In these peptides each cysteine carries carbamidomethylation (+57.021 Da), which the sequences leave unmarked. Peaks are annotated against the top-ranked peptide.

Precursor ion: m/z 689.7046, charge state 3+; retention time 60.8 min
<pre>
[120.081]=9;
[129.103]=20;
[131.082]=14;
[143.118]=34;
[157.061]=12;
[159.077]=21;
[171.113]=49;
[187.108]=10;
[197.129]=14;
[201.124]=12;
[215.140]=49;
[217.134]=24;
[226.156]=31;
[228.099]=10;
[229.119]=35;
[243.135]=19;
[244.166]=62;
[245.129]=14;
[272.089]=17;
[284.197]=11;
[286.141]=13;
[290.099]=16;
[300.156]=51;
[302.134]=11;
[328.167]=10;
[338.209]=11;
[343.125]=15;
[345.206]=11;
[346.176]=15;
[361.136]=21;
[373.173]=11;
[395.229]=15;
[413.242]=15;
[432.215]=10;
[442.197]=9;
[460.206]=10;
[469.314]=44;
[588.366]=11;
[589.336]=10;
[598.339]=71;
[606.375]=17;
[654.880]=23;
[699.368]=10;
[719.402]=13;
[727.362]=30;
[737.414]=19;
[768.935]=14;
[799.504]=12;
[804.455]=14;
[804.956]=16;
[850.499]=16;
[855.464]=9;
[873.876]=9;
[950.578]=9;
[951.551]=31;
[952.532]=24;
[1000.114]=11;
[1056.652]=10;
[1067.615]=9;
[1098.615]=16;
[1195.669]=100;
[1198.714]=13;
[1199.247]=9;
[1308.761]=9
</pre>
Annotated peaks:
y2 244.17
y4 469.31
y5 606.38
y6 737.41
y7 850.50
y8 951.55
y9 1098.62
y10 1195.67
y10²⁺ 598.34
y11 1308.76
y11²⁺ 654.88
y12²⁺ 719.40
y13²⁺ 768.94
y14²⁺ 804.46
b2 159.08
b4 361.14
b5 460.21
y1-H2O 129.10
y2-H2O 226.16
b3-H2O 228.10
b4-H2O 343.13
b5-H2O 442.20
a2 131.08
int VA-CO 143.12
int VA 171.11
int TL-H2O 197.13
int VE-CO 201.12
int TL 215.14
int PF-CO 217.13
int VE 229.12
int EL 243.14
int PF 245.13
int SSD-H2O 272.09
int DVA 286.14
int SSD 290.10
int AVE 300.16
int SDV 302.13
int PFT-H2O 328.17
int PFT 346.18
int SDVA 373.17
int AVEL 413.24
int PFTLMH 727.36
Imm-F 120.08
y14²⁺ 13C 804.96
Hits: {"ASSDVAVELPFTLMHPKPK": 0.99}
PTMs: none | Calculated monoisotopic mass: 2066.0870 Da | Precursor error: +2.4 ppm | Source protein: Beta-arrestin-1 (ARRB1, P49407) | Observed mass: 2066.092 Da | Order not fixed by the main ion series: A1-S2, S3-D4, P16-K17, P18-K19

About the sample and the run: The biological material was derived from Homo sapiens. Precursor fragmentation: HCD.